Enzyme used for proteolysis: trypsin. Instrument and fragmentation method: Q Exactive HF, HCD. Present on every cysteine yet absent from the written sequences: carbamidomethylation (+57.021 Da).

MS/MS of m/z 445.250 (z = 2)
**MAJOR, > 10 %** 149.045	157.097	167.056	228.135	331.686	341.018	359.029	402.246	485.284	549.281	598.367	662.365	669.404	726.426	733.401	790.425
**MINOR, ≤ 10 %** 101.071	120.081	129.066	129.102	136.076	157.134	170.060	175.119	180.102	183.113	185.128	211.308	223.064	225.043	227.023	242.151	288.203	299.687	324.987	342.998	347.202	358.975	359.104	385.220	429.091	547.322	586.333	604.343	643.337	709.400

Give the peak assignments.
y1 +R at 175.119, y2 +I at 288.203, y3 +N at 402.246, y4 +M(+15.99) at 549.281, y5 +L at 662.365, y5++ at 331.686, y6 +A at 733.401, y7 +G at 790.425, b2 +VG at 157.097, b3 +A at 228.135, y3-NH3 at 385.220, y4-CH4SO at 485.284, y5-CH4SO at 598.367, y5-CH4SO++ at 299.687, y6-CH4SO at 669.404, y7-CH4SO at 726.426, a2 at 129.102, internal GAL at 242.151

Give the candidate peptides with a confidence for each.
VGALM(+15.99)NIR - secure

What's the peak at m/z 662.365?
The peak at m/z 662.365 belongs to y5, i.e. the last 5 residues (LMNIR), charge 1+.

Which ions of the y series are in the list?
y1, y2, y3, y4, y5, y6 and y7.

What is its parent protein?
Spore coat protein (sipL, Q181G7), residues 123 to 130.